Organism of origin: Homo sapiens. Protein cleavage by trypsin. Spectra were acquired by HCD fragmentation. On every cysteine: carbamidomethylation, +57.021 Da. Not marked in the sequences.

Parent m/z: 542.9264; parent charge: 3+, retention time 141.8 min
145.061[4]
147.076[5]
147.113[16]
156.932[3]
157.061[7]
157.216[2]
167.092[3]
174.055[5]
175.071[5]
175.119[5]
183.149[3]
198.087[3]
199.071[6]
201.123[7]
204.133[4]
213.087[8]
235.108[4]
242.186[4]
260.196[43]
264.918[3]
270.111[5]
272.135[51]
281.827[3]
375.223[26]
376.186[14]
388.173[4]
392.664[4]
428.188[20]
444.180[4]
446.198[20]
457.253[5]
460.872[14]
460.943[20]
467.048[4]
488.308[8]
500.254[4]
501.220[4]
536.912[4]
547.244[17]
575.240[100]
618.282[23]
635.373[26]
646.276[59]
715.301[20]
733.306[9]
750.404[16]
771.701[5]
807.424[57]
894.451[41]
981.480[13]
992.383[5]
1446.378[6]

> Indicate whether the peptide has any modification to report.
Yes, deamidation on N2.

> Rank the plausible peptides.
RN(+0.98)SSEASSGDFLDLK
Probability correct: 99%

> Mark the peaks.
575.240: b5, 646.276: b6, 807.424: y7, 272.135: b2, 260.196: y2, 894.451: y8, 375.223: y3, 635.373: y5, 618.282: a6, 446.198: b4, 428.188: b4-H2O, 715.301: b7-H2O, 547.244: a5, 750.404: y6, 147.113: y1, 376.186: internal DFL, 981.480: y9, 733.306: b7, 488.308: y4, 157.061: internal SS-H2O, 175.071: internal SS, 992.383: b10, 147.076: internal SS-CO, 536.912: precursor-H2O³⁺, 145.061: internal SG, 242.186: y2-H2O

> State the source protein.
Jupiter microtubule associated homolog 1 (JPT1, Q9UK76), residues 85 to 99.

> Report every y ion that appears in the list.
y1, y2, y3, y4, y5, y6, y7, y8 and y9.